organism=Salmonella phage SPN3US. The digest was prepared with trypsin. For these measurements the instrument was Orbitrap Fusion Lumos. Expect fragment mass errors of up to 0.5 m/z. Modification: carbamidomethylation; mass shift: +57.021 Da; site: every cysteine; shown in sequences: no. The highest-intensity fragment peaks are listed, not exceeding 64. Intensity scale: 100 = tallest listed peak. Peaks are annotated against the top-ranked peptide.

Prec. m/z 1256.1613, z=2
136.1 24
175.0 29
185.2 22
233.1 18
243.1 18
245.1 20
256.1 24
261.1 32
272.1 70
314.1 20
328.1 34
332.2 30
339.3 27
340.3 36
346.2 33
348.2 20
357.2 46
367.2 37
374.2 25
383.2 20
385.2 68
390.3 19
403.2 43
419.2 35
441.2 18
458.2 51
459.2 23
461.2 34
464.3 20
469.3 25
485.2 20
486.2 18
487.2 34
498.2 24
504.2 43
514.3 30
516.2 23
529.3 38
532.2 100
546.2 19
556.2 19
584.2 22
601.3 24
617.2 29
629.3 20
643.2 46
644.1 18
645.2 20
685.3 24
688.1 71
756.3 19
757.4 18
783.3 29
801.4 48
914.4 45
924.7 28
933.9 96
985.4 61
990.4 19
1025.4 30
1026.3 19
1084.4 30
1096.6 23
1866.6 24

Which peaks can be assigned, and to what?
175.0 (y1+); 272.1 (b3+); 357.2 (a4+); 367.2 (b4-H2O+); 385.2 (b4+); 464.3 (y3+); 514.3 (b5-H2O+); 532.2 (b5+); 584.2 (y4-NH3+); 601.3 (y4+); 617.2 (a6+); 645.2 (b6+); 688.1 (y5+); 756.3 (y13++); 783.3 (y6-H2O+); 801.4 (y6+); 914.4 (y7+); 933.9 (y17++); 985.4 (y8+); 990.4 (y18++); 1084.4 (y9+)

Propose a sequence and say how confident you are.
1. EAALFLPTGTQANLVALLSHCER [99%]

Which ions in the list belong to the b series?
b3, b4, b5 and b6.

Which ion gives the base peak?
At m/z 532.2: b5+, corresponding to the first 5 residues (EAALF), charge 1+.